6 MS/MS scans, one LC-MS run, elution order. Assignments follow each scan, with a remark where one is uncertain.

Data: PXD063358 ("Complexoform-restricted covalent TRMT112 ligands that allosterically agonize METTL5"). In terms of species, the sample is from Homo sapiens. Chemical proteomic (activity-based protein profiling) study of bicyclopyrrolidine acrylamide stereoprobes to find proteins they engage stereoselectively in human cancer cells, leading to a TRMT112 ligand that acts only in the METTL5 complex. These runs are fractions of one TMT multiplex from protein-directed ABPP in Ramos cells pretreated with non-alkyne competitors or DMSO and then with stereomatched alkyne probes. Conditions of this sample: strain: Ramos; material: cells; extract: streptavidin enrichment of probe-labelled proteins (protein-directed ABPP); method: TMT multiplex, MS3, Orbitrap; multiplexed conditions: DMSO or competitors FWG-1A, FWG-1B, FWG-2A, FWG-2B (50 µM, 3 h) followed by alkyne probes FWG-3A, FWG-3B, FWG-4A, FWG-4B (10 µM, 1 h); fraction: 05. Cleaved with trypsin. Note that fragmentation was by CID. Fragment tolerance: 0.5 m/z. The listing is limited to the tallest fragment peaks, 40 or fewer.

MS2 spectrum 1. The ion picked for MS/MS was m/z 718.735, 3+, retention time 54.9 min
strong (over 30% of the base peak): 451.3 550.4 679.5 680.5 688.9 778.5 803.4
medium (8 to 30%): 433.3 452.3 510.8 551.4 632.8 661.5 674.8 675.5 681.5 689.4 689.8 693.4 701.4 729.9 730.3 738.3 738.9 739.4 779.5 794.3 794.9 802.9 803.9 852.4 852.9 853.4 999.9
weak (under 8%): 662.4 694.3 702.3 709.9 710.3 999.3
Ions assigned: {"y3": 679.5, "y1": 451.3, "y2": 550.4, "y4": 778.5, "b9^2+": 688.9, "b11^2+": 803.4, "b10^2+": 738.9, "y4 isotope": 779.5, "y1 isotope": 452.3, "b12^2+ or y12-H2O^2+": 852.4, "b3": 693.4, "y2 isotope": 551.4, "b6^2+": 510.8, "y1-H2O": 433.3, "b8^2+": 632.8, "b3-H2O": 675.5, "b3 isotope": 694.3}
Suggested sequence: K[TMTpro]PYPDDENLVEVK[TMTpro] - moderate or [TMTpro]-KPYPDDENLVEVK[TMTpro] - very low
Same sequence; the site is what is uncertain.

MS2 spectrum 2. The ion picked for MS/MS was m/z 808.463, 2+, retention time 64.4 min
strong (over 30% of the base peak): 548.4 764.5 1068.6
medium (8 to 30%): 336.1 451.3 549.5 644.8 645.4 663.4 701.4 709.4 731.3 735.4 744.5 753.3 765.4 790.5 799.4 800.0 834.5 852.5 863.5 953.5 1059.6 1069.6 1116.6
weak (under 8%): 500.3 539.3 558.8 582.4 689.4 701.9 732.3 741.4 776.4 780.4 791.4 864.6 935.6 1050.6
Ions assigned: {"y2": 548.4, "y4": 764.5, "b11": 1068.6, "y5": 863.5, "y11^2+": 701.4, "b9": 852.5, "y3": 663.4, "precursor-H2O^2+": 799.4, "b9-H2O": 834.5, "y8": 1116.6, "y10^2+": 644.8, "y7": 1059.6, "y4 isotope": 765.4, "b8-H2O": 735.4, "b10": 953.5, "b8": 753.3, "y2 isotope": 549.5, "y1": 451.3, "b11 isotope": 1069.6, "b10-H2O": 935.6, "b5": 500.3, "y8^2+": 558.8, "b6-H2O": 539.3, "y5 isotope": 864.6, "b11-H2O": 1050.6}
Suggested sequence: TLLGDGPVVTDPK[TMTpro] - very high
Elemental formula: C66[13C]7H123N15[15N]2O23
Monoisotopic mass: 1614.9153 Da
Backbone bonds with an ion: 9 of 12
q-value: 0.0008

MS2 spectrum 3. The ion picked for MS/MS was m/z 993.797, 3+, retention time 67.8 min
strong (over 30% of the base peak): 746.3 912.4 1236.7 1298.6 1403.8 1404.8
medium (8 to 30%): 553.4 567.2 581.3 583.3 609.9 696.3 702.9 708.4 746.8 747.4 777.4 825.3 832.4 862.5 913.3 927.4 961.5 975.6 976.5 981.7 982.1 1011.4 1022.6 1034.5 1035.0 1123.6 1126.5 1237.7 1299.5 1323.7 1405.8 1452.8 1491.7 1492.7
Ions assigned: {"y8": 912.4, "b9": 1236.7, "y12": 1298.6, "b7": 1022.6, "y8 isotope": 913.3, "b9 isotope": 1237.7, "b8": 1123.6, "y12 isotope": 1299.5, "b11": 1452.8, "b17^2+": 1034.5, "b10": 1323.7, "y6": 696.3, "y9": 1011.4, "b4": 708.4, "y7": 825.3, "y10": 1126.5, "y5": 567.2, "b15^2+": 927.4, "b5-H2O or b12^2+": 777.4}
Suggested sequence: [TMTpro]-FQGASNLTLSETQN[Deamidated]GDVSEETM[Oxidation]GSR - high
Elemental formula: C115[13C]7H196N32[15N]2O50S
Monoisotopic mass: 2978.3736 Da
Backbone bonds with an ion: 13 of 24
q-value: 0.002

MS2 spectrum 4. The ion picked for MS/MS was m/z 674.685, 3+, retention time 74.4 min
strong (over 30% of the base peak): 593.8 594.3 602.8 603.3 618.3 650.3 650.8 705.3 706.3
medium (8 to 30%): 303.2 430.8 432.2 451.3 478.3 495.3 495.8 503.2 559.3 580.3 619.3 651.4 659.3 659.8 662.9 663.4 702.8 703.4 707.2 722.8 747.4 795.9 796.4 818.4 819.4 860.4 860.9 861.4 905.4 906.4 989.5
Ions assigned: {"y6": 705.3, "b9-H2O^2+": 650.3, "b8-H2O^2+": 593.8, "y6 isotope": 706.3, "b8^2+": 602.8, "y5": 618.3, "y7": 818.4, "b13^2+": 860.4, "y8": 905.4, "b10^2+": 703.4, "y3": 432.2, "b9^2+": 659.3, "b6": 989.5, "b12^2+": 796.4, "y4": 503.2, "y5 isotope": 619.3, "y8 isotope": 906.4, "y2": 303.2, "b7^2+": 559.3, "y7 isotope": 819.4}
Suggested sequence: [TMTpro]-Q[Deamidated]ISNLQQSISDAEQR - low or [TMTpro]-QISNLQ[Deamidated]QSISDAEQR - very low or [TMTpro]-QISN[Deamidated]LQQSISDAEQR - very low
Same sequence; the site is what is uncertain.

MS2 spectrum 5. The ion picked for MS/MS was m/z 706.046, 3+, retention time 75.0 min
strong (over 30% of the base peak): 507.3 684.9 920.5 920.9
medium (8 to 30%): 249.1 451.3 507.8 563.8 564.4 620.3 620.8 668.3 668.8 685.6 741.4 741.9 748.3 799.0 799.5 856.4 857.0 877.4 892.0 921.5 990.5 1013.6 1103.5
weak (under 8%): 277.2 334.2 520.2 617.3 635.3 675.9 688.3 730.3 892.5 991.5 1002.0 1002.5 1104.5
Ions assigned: {"y14^2+": 920.5, "y6^2+": 507.3, "y9^2+": 684.9, "y12^2+": 856.4, "y7^2+": 563.8, "y8^2+": 620.3, "y11^2+": 799.0, "y10^2+": 741.4, "a2": 249.1, "b10": 1103.5, "b9": 990.5, "y6": 1013.6, "y13^2+": 892.0, "y1": 451.3, "b7": 748.3, "b8": 877.4, "b2": 277.2, "b6-H2O": 617.3, "b6": 635.3, "y9-H2O^2+": 675.9, "b9 isotope": 991.5, "b3": 334.2, "y15^2+": 1002.0, "b10 isotope": 1104.5, "b7-H2O": 730.3, "b5": 520.2}
Suggested sequence: IYGADDIELLPEAQHK[TMTpro] - very high
Elemental formula: C89[13C]7H151N21[15N]2O30
Monoisotopic mass: 2115.1173 Da
Backbone bonds with an ion: 11 of 15
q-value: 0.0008

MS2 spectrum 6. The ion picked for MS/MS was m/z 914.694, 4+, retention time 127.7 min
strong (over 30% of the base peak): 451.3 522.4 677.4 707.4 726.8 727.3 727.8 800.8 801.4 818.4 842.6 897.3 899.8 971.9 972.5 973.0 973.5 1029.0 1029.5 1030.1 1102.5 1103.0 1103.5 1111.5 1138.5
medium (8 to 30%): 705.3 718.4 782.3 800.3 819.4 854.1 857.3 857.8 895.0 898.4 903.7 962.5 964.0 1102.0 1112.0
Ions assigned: {"y18^2+": 1102.5, "y17^2+": 1029.0, "y16^2+": 972.5, "b5": 818.4, "y14-H2O^2+": 857.8, "b4": 705.3, "b5-H2O or b11^2+": 800.3, "y6": 782.3}
Suggested sequence: [TMTpro]-AAEELDM[Oxidation]ENEFLLPPVFGEEYEEQPRPR at M+1 - low